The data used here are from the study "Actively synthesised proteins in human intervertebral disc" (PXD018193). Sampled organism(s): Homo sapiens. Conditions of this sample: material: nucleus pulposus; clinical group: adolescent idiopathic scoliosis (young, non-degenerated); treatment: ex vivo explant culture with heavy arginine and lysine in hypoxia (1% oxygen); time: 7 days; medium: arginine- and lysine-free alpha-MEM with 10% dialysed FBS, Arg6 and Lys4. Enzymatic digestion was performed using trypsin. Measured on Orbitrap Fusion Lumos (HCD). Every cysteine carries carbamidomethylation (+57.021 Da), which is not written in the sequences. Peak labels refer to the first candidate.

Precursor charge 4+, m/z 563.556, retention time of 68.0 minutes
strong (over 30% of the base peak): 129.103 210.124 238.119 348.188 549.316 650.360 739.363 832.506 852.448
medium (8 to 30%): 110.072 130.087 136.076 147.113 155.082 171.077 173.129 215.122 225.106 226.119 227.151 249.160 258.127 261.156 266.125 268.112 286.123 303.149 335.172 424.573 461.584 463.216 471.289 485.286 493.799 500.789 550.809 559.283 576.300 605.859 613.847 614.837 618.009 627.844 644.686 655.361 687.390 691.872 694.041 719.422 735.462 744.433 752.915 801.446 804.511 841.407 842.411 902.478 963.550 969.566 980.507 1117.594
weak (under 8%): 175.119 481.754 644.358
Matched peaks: Imm-H = 110.072; y1-H2O = 129.103; y1-NH3 = 130.087; Imm-Y = 136.076; y1 = 147.113; y2 = 261.156; b2-NH3 = 286.123; b2 = 303.149; y3 = 348.188; b11+++ = 424.573; y4 = 463.216; y8-H2O++ = 481.754; y9++ = 559.283; y5 = 576.300; y16+++ = 618.009; b11-NH3++ = 627.844; y17+++ = 650.360; b12-NH3++ = 691.872; y18+++ = 694.041; y6 = 739.363; y7 = 852.448; y8 = 980.507
Proposed peptide: [+43.0058]-KMPPRVPTAIHQLYLDSNK
Posterior probability: 75%
Other candidates: K[+43.0058]MPPRVPTAIHQLYLDSNK, probability 15%
The fragments leave the site open.
Protein's organism: Homo sapiens